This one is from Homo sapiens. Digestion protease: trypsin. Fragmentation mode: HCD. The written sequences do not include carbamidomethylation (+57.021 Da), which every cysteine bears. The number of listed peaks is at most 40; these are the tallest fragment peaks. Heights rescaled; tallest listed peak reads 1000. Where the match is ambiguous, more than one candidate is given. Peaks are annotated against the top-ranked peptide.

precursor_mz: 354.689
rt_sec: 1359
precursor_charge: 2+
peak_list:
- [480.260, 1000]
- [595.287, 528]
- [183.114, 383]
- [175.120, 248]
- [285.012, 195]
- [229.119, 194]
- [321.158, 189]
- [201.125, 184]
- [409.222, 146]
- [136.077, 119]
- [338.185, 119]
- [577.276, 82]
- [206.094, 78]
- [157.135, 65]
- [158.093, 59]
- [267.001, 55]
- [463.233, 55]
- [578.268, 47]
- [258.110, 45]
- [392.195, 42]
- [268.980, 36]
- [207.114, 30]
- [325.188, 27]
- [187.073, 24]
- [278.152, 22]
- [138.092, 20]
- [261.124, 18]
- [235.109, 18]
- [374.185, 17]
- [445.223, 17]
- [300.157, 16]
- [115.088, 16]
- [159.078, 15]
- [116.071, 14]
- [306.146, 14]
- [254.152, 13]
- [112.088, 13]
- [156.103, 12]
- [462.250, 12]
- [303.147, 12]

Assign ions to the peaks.
175.120 y1
338.185 y2
409.222 y3
480.260 y4
595.287 y5
229.119 b2
300.157 b3
158.093 y1-NH3
321.158 y2-NH3
392.195 y3-NH3
462.250 y4-H2O
463.233 y4-NH3
577.276 y5-H2O
201.125 a2
159.078 internal DA-CO
187.073 internal DA
207.114 internal AY-CO
235.109 internal AY
258.110 internal DAA
306.146 internal AAY
112.088 Imm-R-NH3
136.077 Imm-Y

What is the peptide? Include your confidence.
LDAAYR
Certainty: 99%

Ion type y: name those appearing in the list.
y1, y2, y3, y4 and y5.

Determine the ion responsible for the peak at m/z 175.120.
m/z: 175.120 | Ion: y1 | Description: the last residue (R), charge 1+